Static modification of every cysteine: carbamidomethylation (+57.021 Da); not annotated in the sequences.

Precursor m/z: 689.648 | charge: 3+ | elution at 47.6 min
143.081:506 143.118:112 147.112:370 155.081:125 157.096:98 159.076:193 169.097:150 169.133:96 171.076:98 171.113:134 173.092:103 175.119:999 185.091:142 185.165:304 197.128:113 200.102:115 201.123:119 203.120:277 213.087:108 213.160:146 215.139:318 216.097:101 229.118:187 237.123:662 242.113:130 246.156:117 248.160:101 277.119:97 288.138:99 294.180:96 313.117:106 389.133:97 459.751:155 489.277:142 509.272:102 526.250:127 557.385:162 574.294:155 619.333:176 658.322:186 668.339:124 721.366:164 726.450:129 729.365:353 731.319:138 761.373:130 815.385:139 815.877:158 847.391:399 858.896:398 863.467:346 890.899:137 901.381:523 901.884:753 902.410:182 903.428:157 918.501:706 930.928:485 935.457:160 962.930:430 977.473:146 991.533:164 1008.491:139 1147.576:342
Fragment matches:
- y1 +R, 175.119
- y4 +IIR, 557.385
- y8^2, 509.272
- y12^2, 761.373
- y14^2 +GD, 847.391
- y15^2 +S, 890.899
- y17^2 +GS, 962.930
- b2 +AA, 143.081
- b3 +G, 200.102
- y12-CH4SO^2, 729.365
- y14-CH4SO^2, 815.385
- y17-CH4SO^2, 930.928
- int AGS, 216.097
Shortlist: {"AAGSSGDVEM(+15.99)ETEDDIIRR": "90%"}
PTMs: oxidation on M10
Chemical formula: C81H135N25O36S
Theoretical neutral mass: 2065.9222 Da
Cleavages seen: 8 of 18
Source protein: UBA domain-containing protein (PANT1444_LOCUS19468, A0A7S0NEA2)
Position in protein: 113-131
Organism: Phaeocystis antarctica
Neutral mass: 2065.922 Da

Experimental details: The biological material was derived from Phaeocystis antarctica. The protease used was trypsin. The measurements were made on Q Exactive.